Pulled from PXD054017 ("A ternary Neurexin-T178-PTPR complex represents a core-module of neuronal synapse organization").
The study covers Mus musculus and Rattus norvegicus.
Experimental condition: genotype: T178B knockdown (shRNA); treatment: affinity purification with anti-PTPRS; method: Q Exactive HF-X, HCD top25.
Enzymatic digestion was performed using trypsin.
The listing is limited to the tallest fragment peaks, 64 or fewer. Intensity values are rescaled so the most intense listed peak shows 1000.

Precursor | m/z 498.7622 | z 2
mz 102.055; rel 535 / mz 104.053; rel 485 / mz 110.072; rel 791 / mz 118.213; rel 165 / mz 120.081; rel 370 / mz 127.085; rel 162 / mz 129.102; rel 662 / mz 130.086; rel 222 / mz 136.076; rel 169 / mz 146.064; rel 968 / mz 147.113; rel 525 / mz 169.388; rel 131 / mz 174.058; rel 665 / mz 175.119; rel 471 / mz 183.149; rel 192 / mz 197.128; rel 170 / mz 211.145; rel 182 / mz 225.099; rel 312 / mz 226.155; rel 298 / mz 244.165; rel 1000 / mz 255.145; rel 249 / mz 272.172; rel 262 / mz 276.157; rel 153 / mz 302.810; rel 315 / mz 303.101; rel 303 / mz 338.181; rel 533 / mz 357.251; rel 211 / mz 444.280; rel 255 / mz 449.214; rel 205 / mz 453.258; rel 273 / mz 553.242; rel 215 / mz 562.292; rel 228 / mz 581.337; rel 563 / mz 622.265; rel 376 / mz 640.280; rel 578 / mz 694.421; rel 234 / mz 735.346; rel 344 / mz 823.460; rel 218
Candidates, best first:
#1 [Acetyl]-MELHSLPK, secure
Modified residues: acetylation on the N-terminus
Error: -1.2 ppm
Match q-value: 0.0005
Protein match: Transmembrane protein 74 (Tmem74, A0A8I5ZWY5)
Location: 1-8
Species: Rattus norvegicus
Residues whose order the peaks leave open: none
Peak labels:
mz 102.055; rel 535; ann immonium E / mz 104.053; rel 485; ann immonium M / mz 110.072; rel 791; ann immonium H / mz 118.213; rel 165; ann n/a / mz 120.081; rel 370; ann n/a / mz 127.085; rel 162; ann n/a / mz 129.102; rel 662; ann y(1)-18 / mz 130.086; rel 222; ann y(1)-17 / mz 136.076; rel 169; ann n/a / mz 146.064; rel 968; ann a(1) / mz 147.113; rel 525; ann y(1) / mz 169.388; rel 131; ann n/a / mz 174.058; rel 665; ann b(1) / mz 175.119; rel 471; ann n/a / mz 183.149; rel 192; ann LP-28 internal / mz 197.128; rel 170; ann n/a / mz 211.145; rel 182; ann LP internal / mz 225.099; rel 312; ann HS internal / mz 226.155; rel 298; ann y(2)-18 / mz 244.165; rel 1000; ann y(2) / mz 255.145; rel 249; ann n/a / mz 272.172; rel 262; ann n/a / mz 276.157; rel 153; ann n/a / mz 302.810; rel 315; ann n/a / mz 303.101; rel 303; ann b(2) / mz 338.181; rel 533; ann LHS internal / mz 357.251; rel 211; ann y(3) / mz 444.280; rel 255; ann y(4) / mz 449.214; rel 205; ann n/a / mz 453.258; rel 273; ann n/a / mz 553.242; rel 215; ann b(4) / mz 562.292; rel 228; ann n/a / mz 581.337; rel 563; ann y(5) / mz 622.265; rel 376; ann b(5)-18 / mz 640.280; rel 578; ann b(5) / mz 694.421; rel 234; ann y(6) / mz 735.346; rel 344; ann b(6)-18 / mz 823.460; rel 218; ann y(7)